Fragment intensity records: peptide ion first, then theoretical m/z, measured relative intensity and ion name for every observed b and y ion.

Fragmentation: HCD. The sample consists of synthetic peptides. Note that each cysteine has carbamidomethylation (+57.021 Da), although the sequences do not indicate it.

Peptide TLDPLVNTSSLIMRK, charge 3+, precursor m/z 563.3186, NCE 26
[1148.6456]=40 <y_10+>;
[1049.5771]=110 <y_9+>;
[935.5342]=30 <y_8+>;
[834.4866]=40 <y_7+>;
[793.9504]=40 <y_14++>;
[747.4545]=30 <y_6+>;
[737.4083]=999 <y_13++>;
[679.8948]=979 <y_12++>;
[660.4225]=10 <y_5+>;
[631.3685]=70 <y_11++>;
[574.8264]=80 <y_10++>;
[547.3384]=20 <y_4+>;
[525.2922]=40 <y_9++>;
[434.2544]=20 <y_3+>;
[330.1660]=170 <b_3+>;
[303.2139]=10 <y_2+>;
[215.1390]=230 <b_2+>

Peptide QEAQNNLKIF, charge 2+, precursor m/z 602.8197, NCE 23
[1076.5735]=61 <y_9+>;
[1039.5531]=61 <b_9+>;
[947.5309]=459 <y_8+>;
[926.4690]=306 <b_8+>;
[876.4938]=122 <y_7+>;
[798.3741]=265 <b_7+>;
[748.4352]=255 <y_6+>;
[685.2900]=51 <b_6+>;
[634.3923]=92 <y_5+>;
[520.3494]=71 <y_4+>;
[520.2802]=999 <b_9++>;
[474.2691]=92 <y_8++>;
[463.7382]=143 <b_8++>;
[457.2041]=51 <b_4+>;
[438.7505]=51 <y_7++>;
[407.2653]=449 <y_3+>;
[329.1456]=143 <b_3+>;
[279.1703]=724 <y_2+>;
[258.1085]=326 <b_2+>;
[166.0863]=652 <y_1+>

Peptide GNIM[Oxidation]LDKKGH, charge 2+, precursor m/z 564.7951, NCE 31
[973.5135]=230 <b_9+>;
[916.4921]=210 <b_8+>;
[844.4346]=330 <y_7+>;
[697.3992]=400 <y_6+>;
[584.3151]=240 <y_5+>;
[479.2629]=649 <y_8++>;
[469.2881]=140 <y_4+>;
[432.1911]=170 <b_4+>;
[422.7209]=370 <y_7++>;
[341.1932]=220 <y_3+>;
[285.1557]=440 <b_3+>;
[213.0982]=460 <y_2+>;
[172.0717]=430 <b_2+>;
[156.0768]=999 <y_1+>

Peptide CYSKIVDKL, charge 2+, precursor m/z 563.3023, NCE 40
[965.5666]=100 <y_8+>;
[866.4077]=240 <b_7+>;
[802.5033]=360 <y_7+>;
[751.3807]=360 <b_6+>;
[715.4713]=140 <y_6+>;
[652.3123]=659 <b_5+>;
[587.3763]=230 <y_5+>;
[539.2283]=440 <b_4+>;
[497.7549]=80 <b_8++>;
[483.2870]=70 <y_8++>;
[474.2922]=579 <y_4+>;
[411.1333]=999 <b_3+>;
[375.2238]=539 <y_3+>;
[324.1013]=939 <b_2+>;
[260.1969]=749 <y_2+>;
[132.1019]=310 <y_1+>

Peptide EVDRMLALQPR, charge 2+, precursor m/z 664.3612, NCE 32
[1153.6034]=90 <b_10+>;
[1056.5507]=370 <b_9+>;
[928.4921]=230 <b_8+>;
[828.4760]=310 <y_7+>;
[815.4080]=230 <b_7+>;
[744.3709]=50 <b_6+>;
[697.4355]=270 <y_6+>;
[599.8399]=390 <y_10++>;
[584.3515]=310 <y_5+>;
[550.3057]=100 <y_9++>;
[513.3143]=150 <y_4+>;
[500.2463]=150 <b_4+>;
[492.7922]=999 <y_8++>;
[400.2303]=120 <y_3+>;
[272.1717]=360 <y_2+>;
[229.1183]=70 <b_2+>;
[175.1190]=380 <y_1+>

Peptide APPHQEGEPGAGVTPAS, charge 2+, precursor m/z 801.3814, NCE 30
[1328.6229]=380 <b_14+>;
[1227.5753]=240 <b_13+>;
[1128.5068]=90 <b_12+>;
[1071.4854]=90 <b_11+>;
[1000.4483]=40 <b_10+>;
[943.4268]=30 <b_9+>;
[885.4312]=10 <y_10+>;
[846.3741]=410 <b_8+>;
[756.3887]=140 <y_9+>;
[748.8600]=20 <b_16++>;
[717.3315]=30 <b_7+>;
[713.3415]=30 <b_15++>;
[664.8151]=140 <b_14++>;
[660.3100]=60 <b_6+>;
[614.2913]=50 <b_13++>;
[564.7571]=140 <b_12++>;
[536.2463]=30 <b_11++>;
[531.2674]=80 <b_5+>;
[500.7278]=20 <b_10++>;
[403.2088]=20 <b_4+>;
[375.1874]=330 <y_4+>;
[274.1397]=999 <y_3+>;
[177.0870]=40 <y_2+>;
[169.0972]=310 <b_2+>

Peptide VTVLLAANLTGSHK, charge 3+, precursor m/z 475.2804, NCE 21
[1011.5582]=40 <y_10+>;
[898.4741]=70 <y_9+>;
[827.4370]=60 <y_8+>;
[782.4771]=10 <b_8+>;
[756.3999]=40 <y_7+>;
[662.8828]=430 <y_13++>;
[642.3569]=30 <y_6+>;
[612.3589]=999 <y_12++>;
[597.3970]=10 <b_6+>;
[562.8248]=490 <y_11++>;
[529.2729]=80 <y_5+>;
[526.3599]=10 <b_5+>;
[506.2827]=360 <y_10++>;
[449.7407]=140 <y_9++>;
[428.2252]=40 <y_4+>;
[414.2221]=40 <y_8++>;
[413.2758]=30 <b_4+>;
[378.7036]=20 <y_7++>;
[300.1918]=30 <b_3+>;
[201.1234]=330 <b_2+>

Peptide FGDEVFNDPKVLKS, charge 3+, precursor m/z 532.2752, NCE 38
[1146.6517]=40 <y_10+>;
[1047.5834]=340 <y_9+>;
[900.5149]=230 <y_8+>;
[786.4720]=130 <y_7+>;
[724.3750]=30 <y_13++>;
[695.3035]=20 <b_6+>;
[671.4450]=999 <y_6+>;
[574.3923]=100 <y_5+>;
[573.8295]=60 <y_10++>;
[548.2351]=120 <b_5+>;
[524.2953]=150 <y_9++>;
[450.7611]=40 <y_8++>;
[449.1667]=240 <b_4+>;
[446.2973]=190 <y_4+>;
[347.2289]=190 <y_3+>;
[336.2262]=500 <y_6++>;
[320.1241]=599 <b_3+>;
[287.6998]=20 <y_5++>;
[234.1448]=549 <y_2+>;
[205.0972]=569 <b_2+>;
[106.0499]=140 <y_1+>